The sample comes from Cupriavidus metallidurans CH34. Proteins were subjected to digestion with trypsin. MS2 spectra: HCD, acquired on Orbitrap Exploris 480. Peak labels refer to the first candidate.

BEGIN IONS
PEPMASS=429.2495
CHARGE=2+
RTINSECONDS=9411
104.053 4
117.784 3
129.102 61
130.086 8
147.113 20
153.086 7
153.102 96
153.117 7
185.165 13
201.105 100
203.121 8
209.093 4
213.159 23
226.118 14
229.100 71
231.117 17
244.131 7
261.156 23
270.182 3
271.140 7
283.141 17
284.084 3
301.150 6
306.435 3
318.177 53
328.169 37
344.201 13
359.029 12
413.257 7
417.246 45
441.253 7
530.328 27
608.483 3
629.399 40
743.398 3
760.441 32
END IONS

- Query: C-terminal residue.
  Lysine, i.e. K.

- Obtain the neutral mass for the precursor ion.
  The expression (m/z − 1.00728) × 2 evaluates to 856.484 Da.

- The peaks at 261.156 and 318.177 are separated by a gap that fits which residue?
  The residue mass of glycine (G) is 57.021, which matches the gap of 57.021.

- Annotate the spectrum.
  immonium M (104.053); y1-H2O (129.102); y1-NH3 (130.086); y1 (147.113); internal-VL-CO (185.165); a2 (201.105); internal-MV-CO (203.121); internal-VL (213.159); b2 (229.100); internal-MV (231.117); y2-NH3 (244.131); y2 (261.156); internal-LVG (270.182); internal-VGN (271.140); y3-NH3 (301.150); y3 (318.177); b3 (328.169); internal-MVL (344.201); a4 (413.257); y4 (417.246); b4 (441.253); y5 (530.328); y6 (629.399); y7 (760.441)

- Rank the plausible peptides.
  PMVLVGNK (99%)

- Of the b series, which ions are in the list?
  b2, b3 and b4.

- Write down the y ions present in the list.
  y1, y2, y3, y4, y5, y6 and y7.

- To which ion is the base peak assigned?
  The peak at m/z 201.105 belongs to a2, i.e. the first 2 residues (PM), charge 1+, minus CO.

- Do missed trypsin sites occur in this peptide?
  Zero missed sites.